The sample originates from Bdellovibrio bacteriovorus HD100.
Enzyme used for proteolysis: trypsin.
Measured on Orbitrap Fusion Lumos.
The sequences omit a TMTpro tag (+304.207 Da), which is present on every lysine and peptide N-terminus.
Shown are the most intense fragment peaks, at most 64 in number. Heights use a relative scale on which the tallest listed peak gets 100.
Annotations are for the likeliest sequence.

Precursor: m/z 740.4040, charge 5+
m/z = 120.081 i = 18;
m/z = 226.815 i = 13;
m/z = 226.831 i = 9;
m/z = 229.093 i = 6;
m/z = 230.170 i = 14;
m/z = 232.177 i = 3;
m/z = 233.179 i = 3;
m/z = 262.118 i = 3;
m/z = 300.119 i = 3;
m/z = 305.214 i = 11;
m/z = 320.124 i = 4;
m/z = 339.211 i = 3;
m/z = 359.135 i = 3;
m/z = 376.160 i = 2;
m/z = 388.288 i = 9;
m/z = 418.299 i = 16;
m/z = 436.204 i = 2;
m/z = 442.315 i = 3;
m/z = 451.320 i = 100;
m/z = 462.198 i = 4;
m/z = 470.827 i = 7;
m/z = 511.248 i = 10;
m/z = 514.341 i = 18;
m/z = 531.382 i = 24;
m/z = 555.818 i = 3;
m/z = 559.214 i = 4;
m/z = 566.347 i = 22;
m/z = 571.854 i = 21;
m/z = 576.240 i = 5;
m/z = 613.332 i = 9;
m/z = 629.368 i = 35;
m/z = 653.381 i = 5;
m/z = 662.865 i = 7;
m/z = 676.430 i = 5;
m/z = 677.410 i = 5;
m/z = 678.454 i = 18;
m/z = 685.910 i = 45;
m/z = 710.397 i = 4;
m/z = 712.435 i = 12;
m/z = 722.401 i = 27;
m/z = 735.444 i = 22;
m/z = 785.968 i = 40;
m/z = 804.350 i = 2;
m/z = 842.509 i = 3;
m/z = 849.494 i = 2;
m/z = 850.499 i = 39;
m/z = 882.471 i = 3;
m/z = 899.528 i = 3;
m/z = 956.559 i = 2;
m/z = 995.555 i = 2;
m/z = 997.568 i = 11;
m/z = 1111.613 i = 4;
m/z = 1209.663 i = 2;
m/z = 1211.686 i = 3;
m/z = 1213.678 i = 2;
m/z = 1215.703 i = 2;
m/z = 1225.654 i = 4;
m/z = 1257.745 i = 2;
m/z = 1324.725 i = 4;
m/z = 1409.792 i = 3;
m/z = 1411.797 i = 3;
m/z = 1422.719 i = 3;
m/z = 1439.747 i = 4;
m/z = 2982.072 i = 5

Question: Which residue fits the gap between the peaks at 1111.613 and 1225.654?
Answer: The gap is 114.041, which matches asparagine (N), residue mass 114.043.

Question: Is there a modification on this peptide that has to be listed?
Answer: No, there is none to report.

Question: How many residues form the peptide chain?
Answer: Residues: 25.

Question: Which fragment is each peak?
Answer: y1 (451.320), y2^2 (442.315), y3^2 (470.827), y4^2 (514.341), y5^2 (571.854), y6^2 (629.368), y7^2 (685.910), y8^2 (735.444), y9^2 (785.968), y10^2 (842.509), y11^2 (899.528), y12^2 (956.559), b1 (418.299), b2 (531.382), b3 (678.454), b5 (850.499), b6 (997.568), b7 (1111.613), b8 (1225.654), b9 (1324.725), b10 (1439.747), b10-NH3 (1422.719), internal-NN (229.093), internal-FN (262.118), internal-DPS (300.119), internal-FGD (320.124), internal-FNN (376.160), internal-PSYN (462.198), internal-PSYNN (576.240), immonium F (120.081), intact tag (305.214)

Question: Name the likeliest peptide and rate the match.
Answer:
1. ILFGDFNNVDPSYNNLTVLDDSGKK (prob. 0.99)

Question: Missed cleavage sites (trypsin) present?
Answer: Total missed: 1 (after K24).

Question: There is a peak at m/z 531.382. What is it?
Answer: m/z 531.382, ion b2, the first 2 residues (IL), charge 1+.

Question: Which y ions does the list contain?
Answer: y1, y2, y3, y4, y5, y6, y7, y8, y9, y10, y11 and y12.

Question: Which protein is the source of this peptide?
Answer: Prepilin-type N-terminal cleavage/methylation domain-containing protein (Bd2210, Q6ML13), residues 58 to 82.